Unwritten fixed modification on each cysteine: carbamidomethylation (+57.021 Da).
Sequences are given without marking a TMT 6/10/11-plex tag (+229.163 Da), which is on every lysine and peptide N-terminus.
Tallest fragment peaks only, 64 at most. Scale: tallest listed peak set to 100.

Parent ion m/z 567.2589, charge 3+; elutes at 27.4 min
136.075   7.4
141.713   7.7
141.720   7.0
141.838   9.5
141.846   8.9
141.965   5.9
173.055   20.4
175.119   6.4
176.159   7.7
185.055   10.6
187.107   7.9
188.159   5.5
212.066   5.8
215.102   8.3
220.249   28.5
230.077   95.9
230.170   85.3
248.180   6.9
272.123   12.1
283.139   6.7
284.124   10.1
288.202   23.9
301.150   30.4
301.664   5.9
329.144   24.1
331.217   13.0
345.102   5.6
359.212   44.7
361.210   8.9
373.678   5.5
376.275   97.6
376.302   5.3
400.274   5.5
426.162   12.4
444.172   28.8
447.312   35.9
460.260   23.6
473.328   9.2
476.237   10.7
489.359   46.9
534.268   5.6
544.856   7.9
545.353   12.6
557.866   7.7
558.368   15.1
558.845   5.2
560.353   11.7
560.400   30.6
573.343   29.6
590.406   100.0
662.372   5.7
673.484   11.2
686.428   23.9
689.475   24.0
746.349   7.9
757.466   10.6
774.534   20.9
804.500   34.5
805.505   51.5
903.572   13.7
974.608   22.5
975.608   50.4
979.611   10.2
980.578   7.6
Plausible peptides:
- MDYSNNPDMDIR 0.90
Elemental formula: C67[13C]4H111N18[15N]O25S2
Calculated monoisotopic mass: 1698.7544 Da
Precursor error: +0.2 ppm
Bonds covered: 6 of 11
Protein match: HAMP domain-containing protein (E8L03_17095, A0ABX6NIQ4)
Protein positions: 90-101
Protein's organism: Oceanidesulfovibrio marinus
Fragment matches: 136.075 -> imm. Y, 175.119 -> y1, 230.170 -> tag ion, 288.202 -> y2, 361.210 -> b1, 373.678 -> y6^2, 476.237 -> b2, 534.268 -> y4, 746.349 -> y6

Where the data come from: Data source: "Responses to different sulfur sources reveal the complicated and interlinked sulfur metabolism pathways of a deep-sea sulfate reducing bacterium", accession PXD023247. Origin (species): Oceanidesulfovibrio marinus. Conditions of this sample: run type: fraction series; strain: CS1; material: cells. Peptides were generated by digestion with trypsin. The instrument in this experiment was Q Exactive Plus; ions were fragmented by HCD.